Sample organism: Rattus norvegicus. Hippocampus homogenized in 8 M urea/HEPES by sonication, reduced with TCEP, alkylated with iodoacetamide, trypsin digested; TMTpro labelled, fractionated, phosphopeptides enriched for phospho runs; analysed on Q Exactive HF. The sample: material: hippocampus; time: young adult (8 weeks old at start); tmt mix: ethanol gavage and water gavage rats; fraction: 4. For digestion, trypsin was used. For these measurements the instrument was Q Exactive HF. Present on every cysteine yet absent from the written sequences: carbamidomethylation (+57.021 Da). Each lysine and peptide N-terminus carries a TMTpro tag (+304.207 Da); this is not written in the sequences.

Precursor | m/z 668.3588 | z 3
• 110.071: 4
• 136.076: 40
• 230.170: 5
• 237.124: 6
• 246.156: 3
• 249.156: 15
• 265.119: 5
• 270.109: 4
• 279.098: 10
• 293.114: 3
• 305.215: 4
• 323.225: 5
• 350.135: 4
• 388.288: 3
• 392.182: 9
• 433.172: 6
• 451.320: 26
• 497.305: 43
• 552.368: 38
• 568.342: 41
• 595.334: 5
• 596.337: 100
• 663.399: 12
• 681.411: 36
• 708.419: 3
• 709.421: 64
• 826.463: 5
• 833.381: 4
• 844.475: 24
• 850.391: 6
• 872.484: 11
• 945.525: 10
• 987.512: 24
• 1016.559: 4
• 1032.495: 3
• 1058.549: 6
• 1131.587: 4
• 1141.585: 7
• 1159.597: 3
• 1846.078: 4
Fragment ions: none
Putative peptide: no peptide assigned
Neutral mass: 2002.055 Da